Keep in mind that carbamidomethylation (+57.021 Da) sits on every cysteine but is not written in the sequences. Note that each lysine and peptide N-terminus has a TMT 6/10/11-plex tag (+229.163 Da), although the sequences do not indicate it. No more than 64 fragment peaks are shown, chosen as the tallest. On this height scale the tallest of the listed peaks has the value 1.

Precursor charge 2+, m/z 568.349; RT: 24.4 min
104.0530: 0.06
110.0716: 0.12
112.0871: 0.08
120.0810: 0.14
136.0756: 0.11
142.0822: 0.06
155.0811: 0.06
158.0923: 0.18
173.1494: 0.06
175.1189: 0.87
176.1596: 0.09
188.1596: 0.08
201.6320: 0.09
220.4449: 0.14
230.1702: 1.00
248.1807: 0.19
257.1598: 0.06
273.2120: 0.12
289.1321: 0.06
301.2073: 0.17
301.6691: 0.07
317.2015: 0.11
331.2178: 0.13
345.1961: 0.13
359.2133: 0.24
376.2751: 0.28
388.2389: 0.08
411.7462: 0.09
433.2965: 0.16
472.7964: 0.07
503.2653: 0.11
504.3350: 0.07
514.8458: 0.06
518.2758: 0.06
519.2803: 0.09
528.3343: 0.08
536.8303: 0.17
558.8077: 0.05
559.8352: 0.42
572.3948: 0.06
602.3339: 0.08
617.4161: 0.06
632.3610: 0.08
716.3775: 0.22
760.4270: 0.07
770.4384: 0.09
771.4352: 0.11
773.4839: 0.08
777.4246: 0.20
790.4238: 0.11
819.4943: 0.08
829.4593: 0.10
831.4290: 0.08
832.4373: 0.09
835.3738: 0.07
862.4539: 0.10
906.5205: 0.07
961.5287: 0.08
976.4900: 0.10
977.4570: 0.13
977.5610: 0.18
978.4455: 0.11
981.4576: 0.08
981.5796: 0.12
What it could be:
* AM(+15.99)AALGK	90%
* AM(+15.99)ALAGK	5%
Two adjacent residues could be the other way round.
Chemical formula: C44[13C]8H92N10[15N]2O13S
Cleavages seen: 4 of 6
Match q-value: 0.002
Observed mass: 1134.683 Da
Stretches of unproven order: M2-A3, A4-L5
Matched peaks for the leading candidate: 376.2751: y(1)+ | 433.2965: y(2)+ | 617.4161: y(4)+ | 301.2073: b(1)+ | 519.2803: b(3)+ | 760.4270: b(6)+ | 273.2120: a(1)+ | 559.8352: parent-NH3++ | 104.0530: immonium M | 230.1702: tag ion

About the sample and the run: This one is from Oceanidesulfovibrio marinus. Experimental condition: run type: fraction series; strain: CS1; material: cells. The peptides come from proteins digested with trypsin. Acquisition details: instrument Q Exactive Plus, fragmentation HCD.